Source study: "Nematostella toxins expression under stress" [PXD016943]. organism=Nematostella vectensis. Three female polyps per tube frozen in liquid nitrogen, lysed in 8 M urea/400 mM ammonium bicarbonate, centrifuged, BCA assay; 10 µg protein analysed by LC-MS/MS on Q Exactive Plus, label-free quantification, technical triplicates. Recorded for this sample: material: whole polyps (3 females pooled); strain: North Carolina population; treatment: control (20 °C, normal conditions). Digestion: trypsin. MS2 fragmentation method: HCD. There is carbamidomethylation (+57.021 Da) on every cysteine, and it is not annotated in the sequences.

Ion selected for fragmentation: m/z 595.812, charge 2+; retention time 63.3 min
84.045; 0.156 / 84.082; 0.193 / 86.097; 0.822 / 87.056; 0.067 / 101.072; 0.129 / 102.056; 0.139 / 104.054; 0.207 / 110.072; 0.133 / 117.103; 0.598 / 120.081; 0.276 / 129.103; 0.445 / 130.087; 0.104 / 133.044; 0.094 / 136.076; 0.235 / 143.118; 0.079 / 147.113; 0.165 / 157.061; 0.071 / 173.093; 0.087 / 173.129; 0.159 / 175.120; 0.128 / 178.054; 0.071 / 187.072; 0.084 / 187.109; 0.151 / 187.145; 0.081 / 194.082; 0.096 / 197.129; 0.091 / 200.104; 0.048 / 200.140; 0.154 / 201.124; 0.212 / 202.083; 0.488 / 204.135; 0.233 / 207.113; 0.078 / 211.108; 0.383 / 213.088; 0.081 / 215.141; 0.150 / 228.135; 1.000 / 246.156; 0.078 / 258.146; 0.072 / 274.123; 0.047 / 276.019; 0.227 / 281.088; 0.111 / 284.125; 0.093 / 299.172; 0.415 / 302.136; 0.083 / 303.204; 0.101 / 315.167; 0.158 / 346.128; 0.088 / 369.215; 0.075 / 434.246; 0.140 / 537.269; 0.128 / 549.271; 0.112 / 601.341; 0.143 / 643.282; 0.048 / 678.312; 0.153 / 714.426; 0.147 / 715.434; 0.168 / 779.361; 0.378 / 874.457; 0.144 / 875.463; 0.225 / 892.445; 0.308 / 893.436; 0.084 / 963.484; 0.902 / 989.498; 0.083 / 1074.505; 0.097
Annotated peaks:
m/z 147.113: y(1) +K
m/z 204.135: y(2) +G
m/z 303.204: y(3) +V
m/z 434.246: y(4) +M
m/z 549.271: y(5) +D
m/z 678.312: y(6) +E
m/z 779.361: y(7) +T
m/z 892.445: y(8) +L
m/z 963.484: y(9) +A
m/z 228.135: b(2) +VQ
m/z 299.172: b(3) +A
m/z 129.103: y(1)-H2O
m/z 130.087: y(1)-NH3
m/z 187.109: y(2)-NH3
m/z 537.269: y(10)-H2O++
m/z 211.108: b(2)-NH3
m/z 200.140: a(2)
m/z 187.145: internal-LT-CO
m/z 197.129: internal-LT-H2O
m/z 200.104: internal-QA
m/z 215.141: internal-LT
m/z 346.128: internal-TED
m/z 84.045: immonium E-H2O
m/z 84.082: immonium K-NH3
m/z 86.097: immonium L/I
m/z 101.072: immonium Q
m/z 102.056: immonium E
m/z 104.054: immonium M
Candidates, best first: {"VQALTEDMVGK": "firm"}
Mods: none
Calculated monoisotopic mass: 1189.6013 Da
Matched intensity: 59%
From protein: Aspartate--tRNA ligase, cytoplasmic (NEMVEDRAFT_v1g205625, A7S265)
Observed mass: 1189.609 Da
Residues whose order the peaks leave open: V1-Q2